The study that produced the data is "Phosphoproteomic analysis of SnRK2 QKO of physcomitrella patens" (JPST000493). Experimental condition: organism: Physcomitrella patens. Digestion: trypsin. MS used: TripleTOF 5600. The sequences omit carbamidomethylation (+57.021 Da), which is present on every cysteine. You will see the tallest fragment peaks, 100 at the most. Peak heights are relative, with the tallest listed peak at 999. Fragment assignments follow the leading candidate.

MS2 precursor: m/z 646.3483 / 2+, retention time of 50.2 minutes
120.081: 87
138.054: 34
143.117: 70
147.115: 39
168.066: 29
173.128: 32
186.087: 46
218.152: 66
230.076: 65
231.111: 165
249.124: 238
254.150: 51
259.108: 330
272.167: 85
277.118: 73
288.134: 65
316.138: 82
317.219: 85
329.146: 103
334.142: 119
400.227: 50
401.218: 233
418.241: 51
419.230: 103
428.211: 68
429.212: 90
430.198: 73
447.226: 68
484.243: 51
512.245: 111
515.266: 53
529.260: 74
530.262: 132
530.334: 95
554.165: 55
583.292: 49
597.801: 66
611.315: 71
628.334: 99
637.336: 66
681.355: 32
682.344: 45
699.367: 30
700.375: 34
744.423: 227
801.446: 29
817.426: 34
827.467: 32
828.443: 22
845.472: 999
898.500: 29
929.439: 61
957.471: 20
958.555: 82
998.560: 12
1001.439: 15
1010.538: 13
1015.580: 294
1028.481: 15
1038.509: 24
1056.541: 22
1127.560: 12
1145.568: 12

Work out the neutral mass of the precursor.
M = (m/z − 1.00728) × 2 = 1290.682 Da.

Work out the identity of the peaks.
y1+ = 147.115; y2+ = 218.152; y3+ = 317.219; y5+ = 530.334; y7+ = 744.423; y8+ = 845.472; y9+ = 958.555; y10+ = 1015.580; b2+ = 277.118; b3+ = 334.142; b4+ = 447.226; b11+ = 1145.568; y6-NH3+ = 628.334; y8-H2O+ = 827.467; y8-NH3+ = 828.443; y10-NH3+ = 998.560; b2-H2O+ = 259.108; b4-H2O+ = 429.212; b5-H2O+ = 530.262; b9-H2O+ = 957.471; b10-H2O+ = 1056.541; b11-H2O+ = 1127.560; a2+ = 249.124; a4+ = 419.230; precursor-H2O++ = 637.336; internal-DN = 230.076; internal-VDN = 329.146; internal-VDNV = 428.211; internal-TVDN = 430.198; imm. F = 120.081

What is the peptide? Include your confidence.
EFGITVDNVVAK
Probability correct: 99%

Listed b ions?
b2, b3, b4 and b11.

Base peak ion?
The signal at m/z 845.472 is annotated y8+: the last 8 residues (TVDNVVAK), charge 1+.

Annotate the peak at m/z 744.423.
The ion at m/z 744.423 is y7+, corresponding to the last 7 residues (VDNVVAK), charge 1+.